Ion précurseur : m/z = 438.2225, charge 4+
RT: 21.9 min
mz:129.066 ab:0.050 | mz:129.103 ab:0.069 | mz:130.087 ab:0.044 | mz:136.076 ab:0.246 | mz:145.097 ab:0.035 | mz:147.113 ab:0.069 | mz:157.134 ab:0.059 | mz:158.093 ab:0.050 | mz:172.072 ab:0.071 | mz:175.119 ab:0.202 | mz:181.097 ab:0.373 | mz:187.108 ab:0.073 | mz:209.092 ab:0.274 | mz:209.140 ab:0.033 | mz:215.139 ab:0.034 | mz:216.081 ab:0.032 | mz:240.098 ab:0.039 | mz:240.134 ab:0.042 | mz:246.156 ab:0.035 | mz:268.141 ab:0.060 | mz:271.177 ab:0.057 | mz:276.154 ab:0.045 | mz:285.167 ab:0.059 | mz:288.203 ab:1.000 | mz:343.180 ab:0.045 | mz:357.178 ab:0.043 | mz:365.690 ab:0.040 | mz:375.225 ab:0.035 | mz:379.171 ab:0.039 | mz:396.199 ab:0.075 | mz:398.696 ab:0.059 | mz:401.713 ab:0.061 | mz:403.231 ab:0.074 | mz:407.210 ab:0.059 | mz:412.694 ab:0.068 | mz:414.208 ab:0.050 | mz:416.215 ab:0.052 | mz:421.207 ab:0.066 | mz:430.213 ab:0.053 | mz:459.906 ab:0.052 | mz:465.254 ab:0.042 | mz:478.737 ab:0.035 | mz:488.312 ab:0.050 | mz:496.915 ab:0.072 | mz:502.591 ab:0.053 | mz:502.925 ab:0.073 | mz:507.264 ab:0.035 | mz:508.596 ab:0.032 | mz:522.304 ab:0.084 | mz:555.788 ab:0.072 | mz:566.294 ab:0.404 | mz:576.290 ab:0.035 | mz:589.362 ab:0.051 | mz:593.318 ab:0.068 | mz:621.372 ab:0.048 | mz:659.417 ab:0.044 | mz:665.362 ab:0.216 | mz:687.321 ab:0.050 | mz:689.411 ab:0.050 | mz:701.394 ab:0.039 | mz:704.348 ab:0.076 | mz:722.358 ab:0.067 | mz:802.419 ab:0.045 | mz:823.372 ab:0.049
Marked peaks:
175.119: y_1
288.203: y_2
403.231: y_3
566.294: y_4
665.362: y_5
802.419: y_6
401.713: y_6(2+)
268.141: y_6(3+)
507.264: y_8(2+)
555.788: y_9(2+)
508.596: y_12(3+)
158.093: y_1-17
271.177: y_2-17
209.092: b_2-18
285.167: int QR
396.199: int EQR-18
414.208: int EQR
465.254: int RPPN
136.076: Y immonium
Peptide candidates:
* EPEQRPPNHVYDLR (confidence 99%)
Modifications: none
Calculated monoisotopic mass: 1748.8594 Da
Precursor mass error: +0.8 ppm
Intensity explained: 53%
Cleavages seen: 9 of 13
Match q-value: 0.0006

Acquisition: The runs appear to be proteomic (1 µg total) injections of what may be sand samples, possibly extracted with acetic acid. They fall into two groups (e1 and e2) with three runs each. Digested with trypsin. Peptides were fragmented with HCD.